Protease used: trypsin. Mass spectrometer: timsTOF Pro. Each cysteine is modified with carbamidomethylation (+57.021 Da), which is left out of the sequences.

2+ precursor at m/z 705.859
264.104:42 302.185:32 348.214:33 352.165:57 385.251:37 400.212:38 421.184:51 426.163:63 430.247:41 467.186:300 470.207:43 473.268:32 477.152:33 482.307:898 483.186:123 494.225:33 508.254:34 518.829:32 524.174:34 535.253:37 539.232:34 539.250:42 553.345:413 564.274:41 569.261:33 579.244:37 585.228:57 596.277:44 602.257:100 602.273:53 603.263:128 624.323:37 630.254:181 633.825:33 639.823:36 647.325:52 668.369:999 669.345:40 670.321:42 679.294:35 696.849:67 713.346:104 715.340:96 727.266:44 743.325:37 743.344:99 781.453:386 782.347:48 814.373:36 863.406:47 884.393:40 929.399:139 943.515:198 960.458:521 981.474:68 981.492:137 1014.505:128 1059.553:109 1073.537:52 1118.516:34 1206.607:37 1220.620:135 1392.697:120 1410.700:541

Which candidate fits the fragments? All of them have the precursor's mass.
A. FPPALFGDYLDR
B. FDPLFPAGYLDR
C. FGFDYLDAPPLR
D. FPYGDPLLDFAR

Choose C, FGFDYLDAPPLR.

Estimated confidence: 99%
Fragment annotation: 668.369 y6, 482.307 y4, 1410.700 precursor, 553.345 y5, 781.453 y7, 467.186 b4, 630.254 b5, 929.399 b8, 483.186 internal-GFDY, 1059.553 y9, 602.257 a5, 743.344 b6, 715.340 a6, 696.849 precursor-H2O 2+, 426.163 internal-FDY, 352.165 b3, 539.250 internal-FDYL, 1206.607 y10, 385.251 y3